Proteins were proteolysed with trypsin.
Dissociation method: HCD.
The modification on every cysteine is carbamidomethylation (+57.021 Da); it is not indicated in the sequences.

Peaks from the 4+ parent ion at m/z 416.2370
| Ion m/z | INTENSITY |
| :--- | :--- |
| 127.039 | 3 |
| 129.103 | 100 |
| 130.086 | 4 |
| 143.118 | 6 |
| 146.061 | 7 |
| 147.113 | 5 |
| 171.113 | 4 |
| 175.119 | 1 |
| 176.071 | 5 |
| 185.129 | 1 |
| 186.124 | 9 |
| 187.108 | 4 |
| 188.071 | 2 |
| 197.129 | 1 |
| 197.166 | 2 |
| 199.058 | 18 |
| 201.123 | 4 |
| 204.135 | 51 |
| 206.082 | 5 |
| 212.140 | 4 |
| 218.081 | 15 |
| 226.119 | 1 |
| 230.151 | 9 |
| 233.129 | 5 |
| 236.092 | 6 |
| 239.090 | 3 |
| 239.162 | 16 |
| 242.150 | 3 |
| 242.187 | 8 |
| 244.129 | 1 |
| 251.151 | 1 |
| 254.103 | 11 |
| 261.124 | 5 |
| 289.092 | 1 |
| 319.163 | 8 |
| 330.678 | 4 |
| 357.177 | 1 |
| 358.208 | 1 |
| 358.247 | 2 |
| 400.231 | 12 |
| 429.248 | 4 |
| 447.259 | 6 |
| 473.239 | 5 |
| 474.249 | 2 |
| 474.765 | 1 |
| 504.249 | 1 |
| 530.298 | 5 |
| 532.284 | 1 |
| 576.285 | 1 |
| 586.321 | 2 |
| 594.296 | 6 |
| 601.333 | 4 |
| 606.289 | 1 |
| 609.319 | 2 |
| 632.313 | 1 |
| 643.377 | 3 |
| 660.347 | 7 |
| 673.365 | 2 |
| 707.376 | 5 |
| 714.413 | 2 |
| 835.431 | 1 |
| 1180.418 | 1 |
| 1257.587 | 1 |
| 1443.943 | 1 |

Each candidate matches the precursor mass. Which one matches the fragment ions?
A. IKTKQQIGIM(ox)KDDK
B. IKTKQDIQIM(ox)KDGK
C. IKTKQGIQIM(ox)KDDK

Candidate B.

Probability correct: 0.99
Peak identities: 129.103 = y1-H2O | 130.086 = y1-NH3 | 147.113 = y1 | 186.124 = y2-H2O | 187.108 = y2-NH3 | 204.135 = y2 | 242.187 = b2 | 319.163 = y3 | 330.678 = y11^4+ | 357.177 = internal QDI | 358.208 = internal TKQ | 358.247 = internal KTK | 429.248 = y4-H2O | 447.259 = y4 | 473.239 = internal TKQD | 474.249 = y12^3+ | 474.765 = y8^2+ | 504.249 = internal IM(ox)KD | 530.298 = y5-CH4SO | 532.284 = y9^2+ | 576.285 = y5-H2O | 594.296 = y5 | 643.377 = y6-CH4SO | 660.347 = y11^2+ | 707.376 = y6 | 714.413 = b6 | 835.431 = y7